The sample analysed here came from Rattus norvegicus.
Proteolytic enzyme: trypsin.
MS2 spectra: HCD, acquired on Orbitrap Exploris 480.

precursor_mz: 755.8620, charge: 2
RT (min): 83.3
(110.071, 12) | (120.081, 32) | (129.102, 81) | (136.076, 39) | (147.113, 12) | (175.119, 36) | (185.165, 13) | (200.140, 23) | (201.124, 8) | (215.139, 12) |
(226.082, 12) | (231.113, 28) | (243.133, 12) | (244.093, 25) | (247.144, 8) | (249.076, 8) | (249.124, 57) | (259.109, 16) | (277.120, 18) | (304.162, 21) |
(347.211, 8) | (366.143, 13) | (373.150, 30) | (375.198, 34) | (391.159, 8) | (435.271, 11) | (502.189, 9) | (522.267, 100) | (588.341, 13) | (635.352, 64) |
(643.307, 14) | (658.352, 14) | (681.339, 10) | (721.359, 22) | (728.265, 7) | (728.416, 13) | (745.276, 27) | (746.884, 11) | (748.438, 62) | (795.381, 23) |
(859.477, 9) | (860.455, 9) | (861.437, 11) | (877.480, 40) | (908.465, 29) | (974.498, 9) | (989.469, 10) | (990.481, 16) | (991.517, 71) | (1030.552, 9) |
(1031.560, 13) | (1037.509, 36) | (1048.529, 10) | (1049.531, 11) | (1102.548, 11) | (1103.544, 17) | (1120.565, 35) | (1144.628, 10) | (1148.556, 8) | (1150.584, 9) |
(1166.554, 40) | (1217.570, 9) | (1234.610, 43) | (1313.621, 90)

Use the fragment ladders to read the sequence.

Neutral precursor mass: 1509.709 Da, from m/z 755.8620 at charge 2+.

y ions read from the C-terminal end; the starting point is water plus a proton (19.018):
y1 175.119: +156.101 = R
y2 304.162: +129.043 = E
y3 375.198: +71.036 = A
y4 522.267: +147.069 = F
y5 635.352: +113.085 = L/I
y6 748.438: +113.086 = L/I
y7 877.480: +129.042 = E
y8 991.517: +114.037 = N
y9 1120.565: +129.048 = E
y10 1234.610: +114.045 = N
Intact peptide (MH+) less the final y ion: 276.11 = a mass that would fit E + F

b ladder (N-terminus first), start = proton (1.007):
b2 277.120: +276.113 = a mass that would fit E + F
b3 391.159: +114.039 = N
b 989.469: +598.310 = a stretch of undetermined residues

What the steps support is (276.113 Da)NENELLFAER; they leave the rest open. Each L may be isoleucine.

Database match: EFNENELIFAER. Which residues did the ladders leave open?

- EF: calculated 276.111, observed 276.113
Its calculated mass is 1509.710 Da, and the precursor gives 1509.709.

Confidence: 0.99
Annotated peaks:
  522.27 y4
  991.52 y8
  635.35 y5
  748.44 y6
  249.12 a2
  1234.61 y10
  877.48 y7
  175.12 y1
  1120.57 y9
  375.20 y3
  120.08 F immonium
  373.15 b3-18
  745.28 b6-18
  244.09 NE internal
  304.16 y2
  277.12 b2
  1103.54 y9-17
  259.11 b2-18
  243.13 EL internal
  215.14 EL-28 internal
  226.08 NE-18 internal
  1102.55 y9-18
  989.47 b8
  502.19 b4-18
  1217.57 y10-17
  860.46 y7-17
  859.48 y7-18
  974.50 y8-17
  391.16 b3